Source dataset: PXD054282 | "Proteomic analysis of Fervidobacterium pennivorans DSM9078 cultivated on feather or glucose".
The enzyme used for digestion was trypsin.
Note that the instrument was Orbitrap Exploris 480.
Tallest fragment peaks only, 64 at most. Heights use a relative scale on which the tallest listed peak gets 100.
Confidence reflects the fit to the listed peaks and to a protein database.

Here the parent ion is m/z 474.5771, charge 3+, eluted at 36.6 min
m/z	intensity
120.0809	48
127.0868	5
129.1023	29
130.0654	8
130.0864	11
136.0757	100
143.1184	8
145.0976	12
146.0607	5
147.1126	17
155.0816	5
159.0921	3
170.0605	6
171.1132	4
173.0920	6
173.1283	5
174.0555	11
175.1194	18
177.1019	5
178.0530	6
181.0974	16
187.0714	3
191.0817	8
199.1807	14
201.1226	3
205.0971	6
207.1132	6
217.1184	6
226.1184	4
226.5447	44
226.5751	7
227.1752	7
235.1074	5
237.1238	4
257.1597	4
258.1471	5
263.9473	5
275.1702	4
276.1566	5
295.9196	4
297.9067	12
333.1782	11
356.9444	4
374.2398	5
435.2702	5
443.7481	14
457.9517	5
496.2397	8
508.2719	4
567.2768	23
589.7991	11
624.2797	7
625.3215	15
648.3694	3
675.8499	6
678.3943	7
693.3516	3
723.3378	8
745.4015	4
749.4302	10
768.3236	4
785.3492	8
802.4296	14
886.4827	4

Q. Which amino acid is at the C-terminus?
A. Arginine, R.

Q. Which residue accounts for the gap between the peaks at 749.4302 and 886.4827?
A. A difference of 137.0525 is observed; it matches histidine (H), residue mass 137.0589.

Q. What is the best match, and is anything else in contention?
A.
1) ATAYEHAKDFLR [99%]

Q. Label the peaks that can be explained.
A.
ion	m/z
immonium Y	136.0757
immonium F	120.0809
y_1	175.1194
y_10++	625.3215
y_7++	443.7481
a_2	145.0976
y_9++	589.7991
y_6	749.4302
y_5	678.3943
b_2	173.0920
internal AY-CO	207.1132
y_11++	675.8499
b_2-H2O	155.0816
internal AY	235.1074
y_3	435.2702
y_7	886.4827
y_8++	508.2719
b_3-H2O	226.1184

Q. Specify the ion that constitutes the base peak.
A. The signal at m/z 136.0757 is annotated immonium Y: the immonium ion of tyrosine.